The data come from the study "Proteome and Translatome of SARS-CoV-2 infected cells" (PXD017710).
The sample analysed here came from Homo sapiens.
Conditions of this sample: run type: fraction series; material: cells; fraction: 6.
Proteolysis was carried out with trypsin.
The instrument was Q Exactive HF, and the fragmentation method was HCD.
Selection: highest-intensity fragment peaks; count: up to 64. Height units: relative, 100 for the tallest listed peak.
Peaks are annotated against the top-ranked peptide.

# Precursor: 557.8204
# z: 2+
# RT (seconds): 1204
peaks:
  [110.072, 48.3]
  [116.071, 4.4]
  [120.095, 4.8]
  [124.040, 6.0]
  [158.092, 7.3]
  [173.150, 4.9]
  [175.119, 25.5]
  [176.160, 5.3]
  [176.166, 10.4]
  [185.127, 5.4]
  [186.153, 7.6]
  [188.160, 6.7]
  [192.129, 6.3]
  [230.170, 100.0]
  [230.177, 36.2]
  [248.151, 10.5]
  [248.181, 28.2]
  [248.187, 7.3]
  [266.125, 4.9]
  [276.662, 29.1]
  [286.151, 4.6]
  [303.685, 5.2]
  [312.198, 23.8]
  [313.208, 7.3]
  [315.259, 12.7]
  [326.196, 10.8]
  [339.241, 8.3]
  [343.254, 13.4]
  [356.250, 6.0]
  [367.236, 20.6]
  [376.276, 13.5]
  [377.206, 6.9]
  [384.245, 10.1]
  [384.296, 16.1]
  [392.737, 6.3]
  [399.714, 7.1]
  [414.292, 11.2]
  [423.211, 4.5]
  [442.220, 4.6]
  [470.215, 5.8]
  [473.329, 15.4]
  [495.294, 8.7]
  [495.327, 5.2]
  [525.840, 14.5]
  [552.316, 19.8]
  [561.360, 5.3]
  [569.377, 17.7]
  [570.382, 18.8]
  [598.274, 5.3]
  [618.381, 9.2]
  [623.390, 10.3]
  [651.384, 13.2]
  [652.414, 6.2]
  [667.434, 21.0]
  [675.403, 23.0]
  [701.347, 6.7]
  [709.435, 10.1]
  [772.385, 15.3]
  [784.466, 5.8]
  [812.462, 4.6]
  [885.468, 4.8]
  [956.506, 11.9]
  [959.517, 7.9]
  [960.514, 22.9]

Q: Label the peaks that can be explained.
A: 110.07 imm. H; 158.09 y1-NH3+; 175.12 y1+; 230.17 cleaved tag; 286.15 y2-NH3+; 315.26 a1+; 343.25 b1+; 414.29 b2+; 423.21 y3-NH3+; 561.36 b3+; 618.38 b4+; 675.40 b5+; 701.35 y6+; 772.39 y7+; 784.47 a6+; 812.46 b6+

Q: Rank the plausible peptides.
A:
- (+229.16)-IAFGGHQR [0.99]

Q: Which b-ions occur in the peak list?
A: b1, b2, b3, b4, b5 and b6.

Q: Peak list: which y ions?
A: y1, y6 and y7.

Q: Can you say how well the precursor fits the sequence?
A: +1.5 ppm, based on a calculated m/z of 557.8196.